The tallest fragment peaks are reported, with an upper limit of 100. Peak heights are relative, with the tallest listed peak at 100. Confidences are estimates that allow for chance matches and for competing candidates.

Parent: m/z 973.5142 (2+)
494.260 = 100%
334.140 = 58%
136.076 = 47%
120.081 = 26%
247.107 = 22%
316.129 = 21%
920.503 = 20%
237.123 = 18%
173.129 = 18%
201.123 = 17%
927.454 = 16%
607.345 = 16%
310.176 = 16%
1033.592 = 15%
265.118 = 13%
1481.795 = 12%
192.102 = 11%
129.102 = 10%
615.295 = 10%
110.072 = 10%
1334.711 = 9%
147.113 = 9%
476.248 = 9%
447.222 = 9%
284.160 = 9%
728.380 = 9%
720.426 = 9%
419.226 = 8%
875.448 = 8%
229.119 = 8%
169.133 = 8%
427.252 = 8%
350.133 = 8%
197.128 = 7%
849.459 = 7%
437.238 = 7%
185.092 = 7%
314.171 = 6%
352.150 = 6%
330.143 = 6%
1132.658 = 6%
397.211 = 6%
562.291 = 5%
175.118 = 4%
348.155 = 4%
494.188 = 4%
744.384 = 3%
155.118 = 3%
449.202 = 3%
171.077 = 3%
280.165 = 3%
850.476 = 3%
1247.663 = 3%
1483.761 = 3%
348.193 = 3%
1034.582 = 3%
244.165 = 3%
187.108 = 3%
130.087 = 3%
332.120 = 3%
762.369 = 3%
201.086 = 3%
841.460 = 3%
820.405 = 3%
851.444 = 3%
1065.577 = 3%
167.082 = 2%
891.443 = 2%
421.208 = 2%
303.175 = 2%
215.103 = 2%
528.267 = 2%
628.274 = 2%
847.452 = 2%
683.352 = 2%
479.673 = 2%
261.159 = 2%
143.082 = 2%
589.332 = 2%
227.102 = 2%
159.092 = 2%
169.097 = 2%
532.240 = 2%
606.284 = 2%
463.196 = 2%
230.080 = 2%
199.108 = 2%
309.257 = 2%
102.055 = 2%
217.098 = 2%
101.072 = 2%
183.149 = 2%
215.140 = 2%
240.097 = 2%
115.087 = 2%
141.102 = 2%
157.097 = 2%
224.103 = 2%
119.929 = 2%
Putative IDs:
- YTSIFSDVIAELLPSYK | 99%
Modifications: none; Error: +2.8 ppm; Explained intensity: 69%; Backbone bonds with an ion: 14 of 16; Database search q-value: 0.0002; Order taken from the database: Y1-T2, S6-D7
Annotation:
y1 147.113
y2 310.176
y3 397.211
y4 494.260
y5 607.345
y6 720.426
y7 849.459
y8 920.503
y9 1033.592
y10 1132.658
y12 1334.711
y13 1481.795
y15²⁺ 841.460
b2 265.118
b3 352.150
y1-H2O 129.102
y1-NH3 130.087
y4-H2O 476.248
y5-H2O 589.332
b2-H2O 247.107
b3-H2O 334.140
b4-H2O 447.222
a2 237.123
internal PS-CO 157.097
internal PS-H2O 167.082
internal SI-CO 173.129
internal PS 185.092
internal DV-CO 187.108
internal AE 201.086
internal SI 201.123
internal DV 215.103
internal IF 261.159
internal IAE 314.171
internal PSY-H2O 330.143
internal PSY 348.155
internal SIF 348.193
internal FSD 350.133
internal IAEL 427.252
internal FSDV 449.202
immonium E 102.055
immonium F 120.081
immonium Y 136.076

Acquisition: Derived from Drosophila melanogaster. Digestion protease: trypsin. The instrument was Q Exactive, and the fragmentation method was HCD.